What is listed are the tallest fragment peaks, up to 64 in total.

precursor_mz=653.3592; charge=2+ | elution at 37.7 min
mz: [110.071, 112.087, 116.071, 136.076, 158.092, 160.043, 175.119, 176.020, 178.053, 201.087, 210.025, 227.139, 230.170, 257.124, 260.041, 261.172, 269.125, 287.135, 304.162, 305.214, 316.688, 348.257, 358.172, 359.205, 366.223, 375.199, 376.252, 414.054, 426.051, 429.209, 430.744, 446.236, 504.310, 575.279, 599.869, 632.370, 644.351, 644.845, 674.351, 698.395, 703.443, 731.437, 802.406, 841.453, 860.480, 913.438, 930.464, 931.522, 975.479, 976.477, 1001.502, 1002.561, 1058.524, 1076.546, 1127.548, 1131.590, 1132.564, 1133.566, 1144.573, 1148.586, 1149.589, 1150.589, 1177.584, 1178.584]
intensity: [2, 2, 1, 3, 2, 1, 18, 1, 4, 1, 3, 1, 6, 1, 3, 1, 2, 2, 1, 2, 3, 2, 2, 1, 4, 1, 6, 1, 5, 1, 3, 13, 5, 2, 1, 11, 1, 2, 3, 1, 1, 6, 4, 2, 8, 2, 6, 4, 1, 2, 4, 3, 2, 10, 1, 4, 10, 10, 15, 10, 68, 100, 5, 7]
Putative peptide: [TMTpro]-AQQVEAAER (0.99)
Modified residues: a TMTpro tag on the N-terminus
Chemical formula: C48[13C]7H93N15[15N]2O19
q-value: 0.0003
Organism: Mus musculus
Residues the ladder does not order: none
Assigned peaks: 175.119 -> y1 +R, 304.162 -> y2 +E, 375.199 -> y3 +A, 446.236 -> y4 +A, 575.279 -> y5 +E, 674.351 -> y6 +V, 802.406 -> y7 +Q, 930.464 -> y8 +Q, 376.252 -> b1 +[TMTpro]-A, 504.310 -> b2 +Q, 632.370 -> b3 +Q, 731.437 -> b4 +V, 860.480 -> b5 +E, 931.522 -> b6 +A, 1002.561 -> b7 +A, 1131.590 -> b8 +E, 158.092 -> y1-NH3, 287.135 -> y2-NH3, 358.172 -> y3-NH3, 429.209 -> y4-NH3, 913.438 -> y8-NH3, 348.257 -> a1, 703.443 -> a4, 644.351 -> precursor-H2O^2, 644.845 -> precursor-NH3^2, 112.087 -> imm(R-NH3), 305.214 -> whole tag

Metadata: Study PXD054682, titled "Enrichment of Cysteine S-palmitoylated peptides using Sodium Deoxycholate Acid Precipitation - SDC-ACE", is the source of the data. The study's record names Acyrthosiphon pisum and Mus musculus. Carbonate membrane enrichment, NEM blocking of free cysteines, Lys-C/trypsin digestion, TMTpro labelling, SDC acid precipitation, DTT de-palmitoylation and iodoacetamide alkylation, high-pH RP fractionation into 20 fractions; nanoLC C18, Orbitrap Exploris 480, HCD. Recorded for this sample: material: tissue membrane protein fraction (pooled TMT mix of six tissues); tmt channels: kidney, heart, brain, liver, brown adipose tissue, white adipose tissue (2 replicates each), tissue mixture; extract: SDC-ACE enriched de-palmitoylated peptides; method: TMTpro labelling, high pH RP fractionation, Orbitrap Exploris 480, HCD; fraction: high pH fraction 05. Peptides were produced with trypsin as the protease. Fragmentation technique: HCD.